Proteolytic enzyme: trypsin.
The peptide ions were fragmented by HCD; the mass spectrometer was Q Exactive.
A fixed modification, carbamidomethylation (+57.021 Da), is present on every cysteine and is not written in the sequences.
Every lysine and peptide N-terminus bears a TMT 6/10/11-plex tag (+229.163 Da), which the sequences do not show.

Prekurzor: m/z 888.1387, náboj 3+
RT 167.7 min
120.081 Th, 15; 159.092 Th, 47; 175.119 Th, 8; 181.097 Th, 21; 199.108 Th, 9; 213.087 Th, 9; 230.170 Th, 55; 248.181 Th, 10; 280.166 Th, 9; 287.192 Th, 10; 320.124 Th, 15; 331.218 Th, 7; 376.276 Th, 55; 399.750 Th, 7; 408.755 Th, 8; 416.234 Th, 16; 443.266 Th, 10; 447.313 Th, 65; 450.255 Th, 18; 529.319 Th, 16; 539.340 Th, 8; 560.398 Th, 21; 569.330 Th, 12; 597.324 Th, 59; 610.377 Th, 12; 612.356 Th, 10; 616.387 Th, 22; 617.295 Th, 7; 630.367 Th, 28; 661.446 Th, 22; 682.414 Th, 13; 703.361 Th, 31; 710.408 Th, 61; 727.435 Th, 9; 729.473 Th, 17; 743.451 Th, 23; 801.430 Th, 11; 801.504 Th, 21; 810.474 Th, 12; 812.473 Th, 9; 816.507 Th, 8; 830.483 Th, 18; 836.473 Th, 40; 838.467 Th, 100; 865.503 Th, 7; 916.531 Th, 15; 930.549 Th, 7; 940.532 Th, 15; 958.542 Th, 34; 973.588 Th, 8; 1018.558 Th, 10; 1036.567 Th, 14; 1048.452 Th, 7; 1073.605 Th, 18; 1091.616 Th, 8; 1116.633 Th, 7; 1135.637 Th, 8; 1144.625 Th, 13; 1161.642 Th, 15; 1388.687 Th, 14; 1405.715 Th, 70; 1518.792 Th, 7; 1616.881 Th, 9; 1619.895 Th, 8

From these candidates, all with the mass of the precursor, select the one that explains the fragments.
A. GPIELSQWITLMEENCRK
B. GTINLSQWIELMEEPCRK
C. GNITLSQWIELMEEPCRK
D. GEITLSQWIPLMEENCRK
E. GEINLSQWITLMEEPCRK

Choice D, GEITLSQWIPLMEENCRK. Matched b and y ions per candidate: 2 for A, 2 for B, 2 for C, 12 for D and 4 for E.

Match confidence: 99%
Matched peaks: 376.28 y1, 1405.72 y9, 703.36 y9++, 1518.79 y10, 287.19 b1, 416.23 b2, 529.32 b3, 630.37 b4, 743.45 b5, 830.48 b6, 958.54 b7, 1144.63 b8, 1388.69 y9-NH3, 612.36 b4-H2O, 812.47 b6-H2O, 940.53 b7-H2O, 930.55 a7, 1116.63 a8, 159.09 imm. W, 230.17 tag ion